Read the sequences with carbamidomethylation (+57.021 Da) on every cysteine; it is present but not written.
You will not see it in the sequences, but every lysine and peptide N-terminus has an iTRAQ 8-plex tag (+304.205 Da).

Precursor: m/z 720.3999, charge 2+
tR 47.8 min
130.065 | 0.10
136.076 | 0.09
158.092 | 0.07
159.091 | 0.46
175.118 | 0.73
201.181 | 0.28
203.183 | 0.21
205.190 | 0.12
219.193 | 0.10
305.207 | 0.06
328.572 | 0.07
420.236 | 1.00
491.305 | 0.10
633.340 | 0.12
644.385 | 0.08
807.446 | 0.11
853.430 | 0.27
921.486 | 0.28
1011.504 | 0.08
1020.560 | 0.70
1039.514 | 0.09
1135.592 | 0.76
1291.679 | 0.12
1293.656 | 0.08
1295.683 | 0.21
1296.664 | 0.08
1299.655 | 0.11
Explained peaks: 175.118 -> y1, 644.385 -> y5, 807.446 -> y6, 921.486 -> y7, 1020.560 -> y8, 420.236 -> b1, 633.340 -> b3, 853.430 -> b5, 1039.514 -> b6, 158.092 -> y1-NH3, 491.305 -> a2, 136.076 -> imm. Y, 159.091 -> imm. W
Call: DVNYGWLIR
How sure: 50%
Alternative assignments: DVNYGWIIR (prob. 50%)
Mass alone cannot separate the I and L versions.
Observed mass: 1438.785 Da

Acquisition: The peptides result from digestion with trypsin. The instrument in this experiment was Q Exactive.